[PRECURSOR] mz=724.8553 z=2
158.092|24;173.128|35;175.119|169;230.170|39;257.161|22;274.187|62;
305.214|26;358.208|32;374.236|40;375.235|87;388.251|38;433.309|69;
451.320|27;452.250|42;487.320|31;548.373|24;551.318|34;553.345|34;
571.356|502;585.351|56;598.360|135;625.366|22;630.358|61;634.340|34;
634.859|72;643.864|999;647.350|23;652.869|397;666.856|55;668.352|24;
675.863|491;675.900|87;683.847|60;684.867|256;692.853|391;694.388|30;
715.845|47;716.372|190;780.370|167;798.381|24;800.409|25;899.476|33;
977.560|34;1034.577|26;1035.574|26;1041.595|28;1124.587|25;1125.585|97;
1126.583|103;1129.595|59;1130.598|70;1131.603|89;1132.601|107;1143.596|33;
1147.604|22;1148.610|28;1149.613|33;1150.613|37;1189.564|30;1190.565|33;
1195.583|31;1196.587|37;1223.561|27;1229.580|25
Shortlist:
1. [TMTpro]-M[Oxidation]VC[Carbamidomethyl]S[Phospho]PVTVR - 99%
Mods: a TMTpro tag on the N-terminus, oxidation on M1, carbamidomethylation on C3 and phosphorylation on S4
Error: +4.9 ppm
Labelled peaks: 158.092 -> y(1)-NH3 | 175.119 -> y(1) | 257.161 -> y(2)-NH3 | 274.187 -> y(2) | 305.214 -> cleaved tag | 358.208 -> y(3)-NH3 | 375.235 -> y(3) | 452.250 -> b(1) | 487.320 -> b(2)-CH4SO | 551.318 -> b(2) | 553.345 -> y(5)-H2O | 571.356 -> y(5) | 647.350 -> b(3)-CH4SO | 675.863 -> precursor-H3PO4++ | 692.853 -> precursor-CH4SO++ | 715.845 -> precursor-H2O++ | 780.370 -> b(4)-H3PO4 | 800.409 -> y(7)-H3PO4 | 899.476 -> y(8)-H3PO4

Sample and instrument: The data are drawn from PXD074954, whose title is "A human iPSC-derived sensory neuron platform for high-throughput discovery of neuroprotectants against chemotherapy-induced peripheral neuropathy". The sample is from Homo sapiens. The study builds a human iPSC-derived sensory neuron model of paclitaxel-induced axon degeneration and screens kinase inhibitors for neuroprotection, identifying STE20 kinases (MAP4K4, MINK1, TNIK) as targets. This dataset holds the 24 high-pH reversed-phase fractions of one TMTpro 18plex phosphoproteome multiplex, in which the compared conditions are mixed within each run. Sample conditions: run type: fraction series; extract: Fe-NTA phosphopeptide enrichment; fraction: 23. Proteolysis: trypsin. Acquisition: HCD on Orbitrap Ascend.